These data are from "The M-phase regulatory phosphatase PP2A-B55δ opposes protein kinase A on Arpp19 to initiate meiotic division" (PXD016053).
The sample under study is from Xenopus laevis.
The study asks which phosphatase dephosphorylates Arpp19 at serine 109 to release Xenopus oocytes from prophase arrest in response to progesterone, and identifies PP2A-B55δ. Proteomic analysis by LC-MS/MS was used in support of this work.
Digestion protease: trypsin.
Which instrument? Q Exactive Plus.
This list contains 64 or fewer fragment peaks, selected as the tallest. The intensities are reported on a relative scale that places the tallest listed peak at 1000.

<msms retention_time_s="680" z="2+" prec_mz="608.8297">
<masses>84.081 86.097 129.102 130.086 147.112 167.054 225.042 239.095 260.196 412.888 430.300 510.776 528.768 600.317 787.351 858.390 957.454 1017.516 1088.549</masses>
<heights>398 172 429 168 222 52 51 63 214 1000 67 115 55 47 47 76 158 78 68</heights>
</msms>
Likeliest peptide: KAGNETADAVLK
Certainty: 99%
Mods: none
Formula: C51H89N15O19
Monoisotopic mass: 1215.6459 Da
Precursor error: -0.9 ppm
Share of listed intensity explained: 62%
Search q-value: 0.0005
Stretches of unproven order: G3-D8
Fragment ions: 84.081 Imm-K-NH3 | 86.097 Imm-L/I | 129.102 y_1-H2O | 130.086 y_1-NH3 | 147.112 y_1 | 260.196 y_2 | 430.300 y_4 | 600.317 prec-NH3++ | 787.351 b_8 | 858.390 b_9 | 957.454 b_10 | 1017.516 y_10 | 1088.549 y_11